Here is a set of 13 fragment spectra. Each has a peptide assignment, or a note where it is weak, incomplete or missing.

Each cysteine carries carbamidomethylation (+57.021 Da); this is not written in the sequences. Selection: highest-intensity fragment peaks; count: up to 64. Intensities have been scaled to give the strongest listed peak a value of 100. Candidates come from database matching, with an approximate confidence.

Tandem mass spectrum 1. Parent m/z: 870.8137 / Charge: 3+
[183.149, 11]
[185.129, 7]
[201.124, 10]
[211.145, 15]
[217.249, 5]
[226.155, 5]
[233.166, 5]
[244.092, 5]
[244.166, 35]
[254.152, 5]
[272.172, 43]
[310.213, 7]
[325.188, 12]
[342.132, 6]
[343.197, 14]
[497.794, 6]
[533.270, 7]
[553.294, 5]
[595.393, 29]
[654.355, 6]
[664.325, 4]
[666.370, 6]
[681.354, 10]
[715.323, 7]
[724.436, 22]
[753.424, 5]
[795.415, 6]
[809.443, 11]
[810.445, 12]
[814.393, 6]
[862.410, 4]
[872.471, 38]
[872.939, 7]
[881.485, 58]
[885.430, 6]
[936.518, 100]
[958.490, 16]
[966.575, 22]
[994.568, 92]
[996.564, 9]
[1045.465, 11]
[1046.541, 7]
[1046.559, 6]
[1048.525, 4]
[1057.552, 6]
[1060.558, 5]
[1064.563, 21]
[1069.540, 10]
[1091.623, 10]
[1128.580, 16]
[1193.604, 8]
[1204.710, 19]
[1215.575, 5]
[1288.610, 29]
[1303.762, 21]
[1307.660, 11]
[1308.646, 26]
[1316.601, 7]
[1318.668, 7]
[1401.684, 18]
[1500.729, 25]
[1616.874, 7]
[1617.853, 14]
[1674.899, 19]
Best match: RTVPAEVGALPLVNEQPDEPIIPR
Certainty: 0.99
From protein: protein-tyrosine-phosphatase (ptpn1, Q7ZWI6)
Residues: 386-409
Peak identities: y8 at 936.518 | b10 at 994.568 | b9 at 881.485 | y2 at 272.172 | y5 at 595.393 | y6 at 724.436 | a10 at 966.575 | b13 at 1303.762 | y9 at 1064.563 | b16 at 1674.899 | b12 at 1204.710 | internal LP at 211.145 | b8 at 810.445 | internal LP-CO at 183.149 | y11 at 1307.660 | internal PLVNEQ at 681.354 | internal TV at 201.124 | b11 at 1091.623 | y10 at 1193.604 | internal AL at 185.129 | internal PLV at 310.213 | y14 at 1616.874 | y9-H2O at 1046.559 | b6 at 654.355 | internal PDE at 342.132 | b10++ at 497.794 | internal NE at 244.092 | b5-H2O++ at 254.152 | internal PLVNE at 553.294 | b7 at 753.424 | b20-NH3++ at 1048.525

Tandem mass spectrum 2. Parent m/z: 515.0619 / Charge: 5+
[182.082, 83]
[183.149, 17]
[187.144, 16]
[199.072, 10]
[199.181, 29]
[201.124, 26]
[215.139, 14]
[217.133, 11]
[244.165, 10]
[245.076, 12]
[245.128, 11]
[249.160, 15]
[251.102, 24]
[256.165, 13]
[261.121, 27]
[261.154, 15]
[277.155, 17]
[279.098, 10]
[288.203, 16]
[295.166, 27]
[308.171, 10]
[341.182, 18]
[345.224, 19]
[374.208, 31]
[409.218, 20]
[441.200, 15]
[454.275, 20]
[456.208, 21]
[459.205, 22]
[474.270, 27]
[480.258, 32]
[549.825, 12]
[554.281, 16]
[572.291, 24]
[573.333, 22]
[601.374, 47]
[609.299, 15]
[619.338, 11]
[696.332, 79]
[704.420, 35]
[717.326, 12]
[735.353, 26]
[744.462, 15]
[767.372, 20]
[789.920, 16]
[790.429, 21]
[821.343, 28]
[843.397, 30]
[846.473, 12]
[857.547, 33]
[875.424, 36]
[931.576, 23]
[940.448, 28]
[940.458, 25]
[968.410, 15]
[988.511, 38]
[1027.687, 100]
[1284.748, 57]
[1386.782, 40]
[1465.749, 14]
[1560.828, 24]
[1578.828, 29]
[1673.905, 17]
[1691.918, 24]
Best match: ESGLSQDYLLFRDEVDLHGLHK
Certainty: 0.60
Peak identities: y6 at 704.420 | y13 at 1578.828 | y14 at 1691.918 | y13-H2O at 1560.828 | y13++ isotope at 790.429 | b5-H2O at 456.208 | y4 at 454.275 | y14-H2O at 1673.905 | y13++ at 789.920 | y12 at 1465.749 | b2-H2O at 199.072

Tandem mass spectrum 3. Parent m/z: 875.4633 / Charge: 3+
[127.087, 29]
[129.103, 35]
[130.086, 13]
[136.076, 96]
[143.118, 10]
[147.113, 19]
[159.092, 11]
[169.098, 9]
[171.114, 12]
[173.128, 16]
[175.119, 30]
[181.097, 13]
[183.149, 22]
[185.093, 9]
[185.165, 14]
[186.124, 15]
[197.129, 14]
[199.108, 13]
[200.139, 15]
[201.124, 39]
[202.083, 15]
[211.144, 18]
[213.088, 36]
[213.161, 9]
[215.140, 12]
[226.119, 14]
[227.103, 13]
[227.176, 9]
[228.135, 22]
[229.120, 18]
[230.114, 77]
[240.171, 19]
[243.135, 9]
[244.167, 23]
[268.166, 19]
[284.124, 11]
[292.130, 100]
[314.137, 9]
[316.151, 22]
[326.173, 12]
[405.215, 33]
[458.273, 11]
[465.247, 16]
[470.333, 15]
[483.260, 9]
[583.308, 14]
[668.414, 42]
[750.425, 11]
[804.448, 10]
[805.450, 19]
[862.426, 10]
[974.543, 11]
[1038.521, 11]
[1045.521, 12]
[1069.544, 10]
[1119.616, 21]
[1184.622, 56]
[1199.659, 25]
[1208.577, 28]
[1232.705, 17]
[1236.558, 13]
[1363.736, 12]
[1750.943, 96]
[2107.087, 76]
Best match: YQILPESETSLMLSLNHPLPSVR
Certainty: 0.90
From protein: HEAT repeat-containing protein 1 (heatr1, Q7SY48)
Residues: 471-493
Peak identities: b2 at 292.130 | Y immonium at 136.076 | y19 at 2107.087 | y6 at 668.414 | b3 at 405.215 | y1 at 175.119 | y10 at 1119.616 | y11 at 1232.705 | y12 at 1363.736 | y19-NH3++ at 1045.521 | y4 at 458.273 | internal PES at 314.137

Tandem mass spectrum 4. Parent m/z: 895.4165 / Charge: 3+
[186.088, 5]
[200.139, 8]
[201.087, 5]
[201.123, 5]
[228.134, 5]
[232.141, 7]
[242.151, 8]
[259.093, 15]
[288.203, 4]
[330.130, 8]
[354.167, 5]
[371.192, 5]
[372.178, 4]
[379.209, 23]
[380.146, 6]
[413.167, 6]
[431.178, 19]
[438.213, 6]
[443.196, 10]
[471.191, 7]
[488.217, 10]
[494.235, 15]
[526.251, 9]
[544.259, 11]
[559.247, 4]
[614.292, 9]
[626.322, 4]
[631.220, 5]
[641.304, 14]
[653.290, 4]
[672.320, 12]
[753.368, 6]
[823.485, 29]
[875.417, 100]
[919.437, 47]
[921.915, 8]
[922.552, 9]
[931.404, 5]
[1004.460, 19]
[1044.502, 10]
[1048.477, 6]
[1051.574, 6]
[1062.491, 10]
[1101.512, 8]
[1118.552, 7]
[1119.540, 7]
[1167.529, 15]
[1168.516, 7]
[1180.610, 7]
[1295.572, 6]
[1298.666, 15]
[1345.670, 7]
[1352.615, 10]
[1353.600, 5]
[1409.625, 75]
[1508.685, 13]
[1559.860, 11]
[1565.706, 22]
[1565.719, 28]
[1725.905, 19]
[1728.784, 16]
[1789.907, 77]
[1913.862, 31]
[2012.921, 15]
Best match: TAEELQVANYGVGGQYEPHFDFGR
Certainty: 0.99
Peak identities: y7 at 875.417 | y12 at 1409.625 | y17 at 1913.862 | y14 at 1565.719 | y3 at 379.209 | y8 at 1004.460 | b4 at 431.178 | y15 at 1728.784 | y4 at 494.235 | internal EE at 259.093 | y9 at 1167.529 | y18 at 2012.921 | y5 at 641.304 | y13 at 1508.685 | b6 at 672.320 | b5 at 544.259 | y19-NH3++ at 1062.491 | y11 at 1352.615 | b5-H2O at 526.251 | y16++ at 921.915 | b10-H2O at 1101.512 | internal AEE at 330.130 | internal LQ at 242.151 | internal QV-CO at 200.139 | y2 at 232.141 | b10 at 1119.540 | b7-H2O at 753.368 | y10 at 1295.572 | b4-H2O at 413.167 | y7++ at 438.213 | internal ELQ at 371.192 | internal QV at 228.134 | internal AE at 201.087 | internal AN at 186.088 | internal EEL-H2O at 354.167 | internal EEL at 372.178

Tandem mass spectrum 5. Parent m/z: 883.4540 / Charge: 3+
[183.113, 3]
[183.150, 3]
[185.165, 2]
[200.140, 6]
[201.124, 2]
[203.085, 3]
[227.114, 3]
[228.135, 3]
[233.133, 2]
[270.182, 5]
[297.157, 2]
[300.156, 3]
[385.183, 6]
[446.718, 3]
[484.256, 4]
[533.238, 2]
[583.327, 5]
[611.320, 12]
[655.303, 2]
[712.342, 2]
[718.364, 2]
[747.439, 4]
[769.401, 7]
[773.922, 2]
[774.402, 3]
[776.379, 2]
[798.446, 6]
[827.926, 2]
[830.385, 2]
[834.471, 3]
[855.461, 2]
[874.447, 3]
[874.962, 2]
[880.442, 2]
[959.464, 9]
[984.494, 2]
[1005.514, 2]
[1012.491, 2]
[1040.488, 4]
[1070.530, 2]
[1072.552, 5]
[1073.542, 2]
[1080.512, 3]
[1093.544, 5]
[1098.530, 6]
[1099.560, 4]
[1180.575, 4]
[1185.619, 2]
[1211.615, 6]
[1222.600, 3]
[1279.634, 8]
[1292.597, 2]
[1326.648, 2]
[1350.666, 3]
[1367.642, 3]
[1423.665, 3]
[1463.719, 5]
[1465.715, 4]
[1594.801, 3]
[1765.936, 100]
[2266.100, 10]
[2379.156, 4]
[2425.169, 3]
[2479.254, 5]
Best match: VAVIGGSHGGFLACHLIGQYPGFYK
Certainty: 0.90
Peak identities: y5 at 611.320 | y21 at 2266.100 | y8 at 959.464 | b3 at 270.182 | b15 at 1463.719 | y9 at 1072.552 | y22 at 2379.156 | y12-NH3 at 1465.715 | b14 at 1326.648 | y10 at 1185.619

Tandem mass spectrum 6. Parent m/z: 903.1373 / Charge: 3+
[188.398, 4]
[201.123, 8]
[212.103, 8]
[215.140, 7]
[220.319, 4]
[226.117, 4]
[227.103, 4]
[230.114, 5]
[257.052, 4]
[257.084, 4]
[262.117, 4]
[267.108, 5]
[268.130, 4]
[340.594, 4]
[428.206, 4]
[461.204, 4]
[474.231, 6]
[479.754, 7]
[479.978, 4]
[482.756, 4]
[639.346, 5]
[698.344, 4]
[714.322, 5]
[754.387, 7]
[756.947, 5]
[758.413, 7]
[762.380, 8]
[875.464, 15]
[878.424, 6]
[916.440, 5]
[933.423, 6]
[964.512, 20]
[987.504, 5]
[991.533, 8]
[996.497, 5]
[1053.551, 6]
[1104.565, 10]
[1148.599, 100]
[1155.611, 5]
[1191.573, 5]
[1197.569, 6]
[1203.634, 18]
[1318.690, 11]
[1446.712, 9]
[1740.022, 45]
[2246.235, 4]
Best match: NPDPPQLITQVWGIPSPIDTVYTR
Certainty: 0.90
From protein: Proteoglycan 4b isoform X1 (prg4b, A0AC58I2W8)
Residues: 548-571
Peak identities: y10 at 1148.599 | y8 at 964.512 | b11 at 1203.634 | b8 at 875.464 | y12 at 1318.690 | b10 at 1104.565 | b13 at 1446.712 | b2 at 212.103 | b7 at 762.380 | internal TV at 201.123 | internal IT at 215.140 | y6 at 754.387 | internal TQ at 230.114 | y5 at 639.346 | y8++ at 482.756 | internal PQ at 226.117

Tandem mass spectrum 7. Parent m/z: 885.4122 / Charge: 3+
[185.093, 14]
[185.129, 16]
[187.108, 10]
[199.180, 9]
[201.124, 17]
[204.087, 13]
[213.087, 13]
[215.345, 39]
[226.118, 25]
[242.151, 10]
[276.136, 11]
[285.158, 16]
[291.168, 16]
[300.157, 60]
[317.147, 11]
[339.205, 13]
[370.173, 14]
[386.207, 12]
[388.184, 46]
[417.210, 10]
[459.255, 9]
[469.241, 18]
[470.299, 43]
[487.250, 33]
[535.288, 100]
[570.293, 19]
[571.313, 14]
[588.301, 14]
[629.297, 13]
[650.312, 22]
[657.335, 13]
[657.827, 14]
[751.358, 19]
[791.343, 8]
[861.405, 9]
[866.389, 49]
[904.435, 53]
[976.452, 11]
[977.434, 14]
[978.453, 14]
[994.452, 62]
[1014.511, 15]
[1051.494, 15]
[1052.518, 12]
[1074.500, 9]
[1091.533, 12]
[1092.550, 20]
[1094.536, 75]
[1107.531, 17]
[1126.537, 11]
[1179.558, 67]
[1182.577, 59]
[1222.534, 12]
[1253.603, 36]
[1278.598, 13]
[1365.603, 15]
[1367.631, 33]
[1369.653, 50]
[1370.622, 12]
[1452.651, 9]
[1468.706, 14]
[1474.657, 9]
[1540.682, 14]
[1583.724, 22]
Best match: TTNAVTPDPFASSSGNLQDTDPFGSK
Certainty: 0.99
From protein: Epidermal growth factor receptor substrate 15 isoform X1 (eps15, A0ACD6B674)
Residues: 785-810
Peak identities: y5 at 535.288 | y9 at 994.452 | y8 at 866.389 | b4 at 388.184 | b5 at 487.250 | y6 at 650.312 | y7 at 751.358 | b6-H2O at 570.293 | b5-H2O at 469.241 | y10 at 1107.531 | y3 at 291.168 | internal NAV at 285.158 | y13 at 1365.603 | b6 at 588.301 | y9-NH3 at 977.434 | b2-H2O at 185.093 | b4-H2O at 370.173 | y12 at 1278.598 | internal TNAV at 386.207 | y9-H2O at 976.452 | b3 at 317.147 | y14 at 1452.651 | a5 at 459.255

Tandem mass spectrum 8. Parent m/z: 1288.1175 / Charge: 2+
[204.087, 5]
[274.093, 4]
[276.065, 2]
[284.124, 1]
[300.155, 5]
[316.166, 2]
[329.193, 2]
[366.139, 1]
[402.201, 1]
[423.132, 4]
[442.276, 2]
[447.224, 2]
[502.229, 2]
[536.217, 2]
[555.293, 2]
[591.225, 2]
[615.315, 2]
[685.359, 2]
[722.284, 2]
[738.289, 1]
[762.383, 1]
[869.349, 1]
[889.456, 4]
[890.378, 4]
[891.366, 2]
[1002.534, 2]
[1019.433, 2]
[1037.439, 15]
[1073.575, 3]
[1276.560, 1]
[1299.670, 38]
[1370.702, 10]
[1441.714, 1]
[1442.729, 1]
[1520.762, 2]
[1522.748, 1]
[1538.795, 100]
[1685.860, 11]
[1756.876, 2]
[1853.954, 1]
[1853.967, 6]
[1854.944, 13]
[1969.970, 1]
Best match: GELFCDPAFPAAPEALGFNELGPR
Certainty: 0.99
From protein: calpain-2 (capn2a, Q5BLH5)
Residues: 43-66
Peak identities: y15 at 1538.795 | y12 at 1299.670 | b9 at 1037.439 | y16 at 1685.860 | y13 at 1370.702 | b3 at 300.155 | b8 at 890.378 | y8 at 889.456 | internal FCD at 423.132 | y10 at 1073.575 | y17 at 1756.876 | internal PEALGF at 615.315 | b6 at 722.284 | internal PAF at 316.166 | internal PAFPAA at 555.293 | internal LFCD at 536.217 | y9 at 1002.534 | b4 at 447.224 | y3 at 329.193 | y6 at 685.359 | b9-H2O at 1019.433 | internal CD at 276.065 | y4 at 442.276 | b12 at 1276.560 | y18 at 1853.954 | internal DPA at 284.124

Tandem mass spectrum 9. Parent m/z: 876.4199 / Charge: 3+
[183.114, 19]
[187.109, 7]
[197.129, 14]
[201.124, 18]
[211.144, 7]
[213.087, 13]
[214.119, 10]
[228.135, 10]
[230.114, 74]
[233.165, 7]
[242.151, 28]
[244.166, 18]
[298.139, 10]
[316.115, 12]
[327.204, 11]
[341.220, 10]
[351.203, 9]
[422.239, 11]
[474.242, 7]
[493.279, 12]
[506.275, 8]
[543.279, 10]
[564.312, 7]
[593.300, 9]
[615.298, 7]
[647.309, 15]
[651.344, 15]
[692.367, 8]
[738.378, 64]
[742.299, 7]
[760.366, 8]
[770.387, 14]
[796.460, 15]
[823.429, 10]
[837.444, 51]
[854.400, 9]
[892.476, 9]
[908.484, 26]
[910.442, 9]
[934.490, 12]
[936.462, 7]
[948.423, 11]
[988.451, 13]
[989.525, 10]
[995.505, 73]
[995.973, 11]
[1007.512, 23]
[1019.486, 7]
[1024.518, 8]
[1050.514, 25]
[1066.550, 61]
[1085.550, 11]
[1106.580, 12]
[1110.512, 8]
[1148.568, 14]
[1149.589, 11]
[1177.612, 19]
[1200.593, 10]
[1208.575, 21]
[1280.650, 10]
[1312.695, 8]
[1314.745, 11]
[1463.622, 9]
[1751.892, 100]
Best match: AAVVCSTVCAQAEDVASAVSSAAAGFK
Certainty: 0.99
From protein: Aldehyde dehydrogenase 16 family, member A1 (aldh16a1, F1QGP1)
Residues: 63-89
Peak identities: internal ASA at 230.114 | y11 at 995.505 | y8 at 738.378 | y12 at 1066.550 | y9 at 837.444 | b3 at 242.151 | y10 at 908.484 | y7 at 651.344 | b8-H2O at 770.387 | y5 at 493.279 | internal AED at 316.115 | y4 at 422.239 | b9 at 948.423 | internal AAA at 214.119 | y14 at 1280.650 | b4 at 341.220 | y3 at 351.203 | y6 at 564.312

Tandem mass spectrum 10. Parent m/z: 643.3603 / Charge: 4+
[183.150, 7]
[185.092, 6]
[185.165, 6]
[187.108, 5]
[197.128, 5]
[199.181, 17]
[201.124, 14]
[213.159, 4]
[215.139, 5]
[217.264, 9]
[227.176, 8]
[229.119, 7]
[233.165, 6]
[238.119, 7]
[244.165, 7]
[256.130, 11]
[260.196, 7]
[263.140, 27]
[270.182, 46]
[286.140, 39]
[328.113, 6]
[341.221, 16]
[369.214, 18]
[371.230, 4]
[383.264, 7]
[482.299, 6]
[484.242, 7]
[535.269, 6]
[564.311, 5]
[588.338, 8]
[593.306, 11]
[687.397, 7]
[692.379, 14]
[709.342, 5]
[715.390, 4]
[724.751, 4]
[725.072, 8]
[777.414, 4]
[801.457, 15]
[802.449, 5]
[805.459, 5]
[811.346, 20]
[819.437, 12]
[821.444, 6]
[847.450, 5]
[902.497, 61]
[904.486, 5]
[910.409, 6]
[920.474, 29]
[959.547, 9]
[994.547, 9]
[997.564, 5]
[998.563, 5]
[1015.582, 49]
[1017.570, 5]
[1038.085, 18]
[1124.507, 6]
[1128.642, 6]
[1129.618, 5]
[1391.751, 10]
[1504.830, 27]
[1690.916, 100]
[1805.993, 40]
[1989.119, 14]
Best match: GDLLPSALIWITSRPAAAHQIPSR
Certainty: 0.90
Peak identities: y15 at 1690.916 | y16++ at 902.497 | b3 at 286.140 | y14 at 1504.830 | internal LPSA at 369.214 | y19++ at 1038.085 | y19+++ at 692.379 | internal PSA at 256.130 | y13 at 1391.751 | y18++ at 994.547 | internal PSA-H2O at 238.119 | internal PSALI at 482.299 | b15-NH3++ at 802.449 | y15+++ at 564.311 | y20+++ at 724.751

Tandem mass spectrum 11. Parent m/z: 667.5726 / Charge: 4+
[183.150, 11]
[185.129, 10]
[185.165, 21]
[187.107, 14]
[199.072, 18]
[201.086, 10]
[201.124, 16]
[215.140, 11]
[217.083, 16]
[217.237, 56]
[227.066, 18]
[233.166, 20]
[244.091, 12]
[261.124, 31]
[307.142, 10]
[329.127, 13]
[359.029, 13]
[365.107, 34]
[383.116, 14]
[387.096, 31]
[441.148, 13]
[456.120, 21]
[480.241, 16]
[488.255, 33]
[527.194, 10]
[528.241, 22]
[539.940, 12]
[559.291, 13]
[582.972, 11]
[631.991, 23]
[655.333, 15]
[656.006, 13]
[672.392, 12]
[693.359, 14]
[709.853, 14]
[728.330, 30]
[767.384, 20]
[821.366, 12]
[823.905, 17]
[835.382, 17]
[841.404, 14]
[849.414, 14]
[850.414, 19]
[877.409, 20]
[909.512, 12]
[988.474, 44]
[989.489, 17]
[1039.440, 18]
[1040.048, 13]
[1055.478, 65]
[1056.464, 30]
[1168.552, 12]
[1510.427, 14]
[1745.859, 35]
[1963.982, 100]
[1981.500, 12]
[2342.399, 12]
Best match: EDCSVLAFVLDHLLPHTQNSEDK
Certainty: 0.90
From protein: E3 ubiquitin-protein ligase HUWE1 isoform X1 (huwe1, A0AC58IK23)
Residues: 2191-2213
Peak identities: y17 at 1963.982 | y9 at 1055.478 | y15 at 1745.859 | b3-H2O at 387.096 | y9++ at 528.241 | b2-H2O at 227.066 | y14++ at 823.905 | a2 at 217.083 | y17+++ at 655.333 | y12++ at 709.853 | y7 at 821.366 | y10 at 1168.552

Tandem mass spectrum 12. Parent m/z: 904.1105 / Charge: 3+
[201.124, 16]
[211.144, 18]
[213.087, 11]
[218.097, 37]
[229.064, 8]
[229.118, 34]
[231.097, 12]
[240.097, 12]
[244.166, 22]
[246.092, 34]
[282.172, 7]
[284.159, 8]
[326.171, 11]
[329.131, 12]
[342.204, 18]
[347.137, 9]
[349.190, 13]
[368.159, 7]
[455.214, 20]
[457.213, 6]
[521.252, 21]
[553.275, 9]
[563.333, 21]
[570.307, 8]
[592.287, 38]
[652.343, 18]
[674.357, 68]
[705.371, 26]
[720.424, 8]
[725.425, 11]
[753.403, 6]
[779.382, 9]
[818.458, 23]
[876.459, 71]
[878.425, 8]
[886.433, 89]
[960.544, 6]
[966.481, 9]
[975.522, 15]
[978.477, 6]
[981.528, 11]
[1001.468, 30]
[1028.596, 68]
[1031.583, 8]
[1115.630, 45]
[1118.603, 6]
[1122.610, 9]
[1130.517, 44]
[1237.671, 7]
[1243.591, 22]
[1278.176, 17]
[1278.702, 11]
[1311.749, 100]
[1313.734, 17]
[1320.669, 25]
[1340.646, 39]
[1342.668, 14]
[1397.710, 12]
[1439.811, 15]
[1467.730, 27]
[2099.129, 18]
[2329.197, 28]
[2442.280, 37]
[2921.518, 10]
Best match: VWGNLVTVEWADPIEDPDPEVMAK
Certainty: 0.90
From protein: Heterogeneous nuclear ribonucleoprotein Q (syncrip, Q6NUZ3)
Residues: 313-336
Peak identities: y8 at 886.433 | y6 at 674.357 | y10 at 1130.517 | y12 at 1340.646 | y9 at 1001.468 | b13 at 1467.730 | y11 at 1243.591 | internal DPIE at 455.214 | b6-NH3 at 652.343 | y2-NH3 at 201.124 | y3 at 349.190 | internal DPI at 326.171 | b5-NH3 at 553.275 | b5 at 570.307 | b7-NH3 at 753.403 | b4 at 457.213

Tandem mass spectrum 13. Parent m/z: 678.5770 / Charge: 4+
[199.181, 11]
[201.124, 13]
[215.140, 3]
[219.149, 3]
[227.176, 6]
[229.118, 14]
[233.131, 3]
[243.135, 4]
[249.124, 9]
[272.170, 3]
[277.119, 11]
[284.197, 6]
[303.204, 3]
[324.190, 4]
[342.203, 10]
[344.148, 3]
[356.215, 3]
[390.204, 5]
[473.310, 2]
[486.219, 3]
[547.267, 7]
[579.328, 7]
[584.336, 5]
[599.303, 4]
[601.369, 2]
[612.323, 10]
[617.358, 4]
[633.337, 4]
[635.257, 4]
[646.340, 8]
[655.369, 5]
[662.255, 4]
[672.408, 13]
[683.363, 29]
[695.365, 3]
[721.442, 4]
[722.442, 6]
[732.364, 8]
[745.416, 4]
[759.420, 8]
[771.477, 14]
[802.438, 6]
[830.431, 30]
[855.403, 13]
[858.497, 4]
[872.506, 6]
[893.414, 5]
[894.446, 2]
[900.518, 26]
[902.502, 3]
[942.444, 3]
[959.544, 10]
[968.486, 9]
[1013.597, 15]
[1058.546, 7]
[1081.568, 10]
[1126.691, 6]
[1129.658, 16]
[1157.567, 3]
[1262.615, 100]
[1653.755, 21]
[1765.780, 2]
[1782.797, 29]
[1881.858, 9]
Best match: RGGPPFAFVEFEDPRDAEDAVYAR
Certainty: 0.90
From protein: Serine/arginine-rich splicing factor 1A (srsf1a, Q7SXP4)
Residues: 50-73
Peak identities: y11 at 1262.615 | b8 at 830.431 | y15 at 1782.797 | b7 at 683.363 | y14 at 1653.755 | internal VE at 229.118 | internal VE-CO at 201.124 | internal EF at 277.119 | b6 at 612.323 | internal EF-CO at 249.124 | y16 at 1881.858 | y5 at 579.328 | b10 at 1058.546 | a8 at 802.438 | a6 at 584.336 | a7 at 655.369 | b5++ at 233.131 | y15-NH3 at 1765.780

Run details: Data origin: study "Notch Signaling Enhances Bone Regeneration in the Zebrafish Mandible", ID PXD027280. The sample material stems from Danio rerio. Homogenized mandible tissue protein (200 µg) digested by FASP with LysC and trypsin, C18 desalted; nanoUPLC 180 min reversed-phase gradient on Q Exactive HF, positive ESI, Top15 data-dependent HCD. The proteins had been digested by trypsin. Analysis was carried out on Q Exactive HF. The peak lists were processed by MaxQuant, which moves fragments of known charge to their 1+ m/z.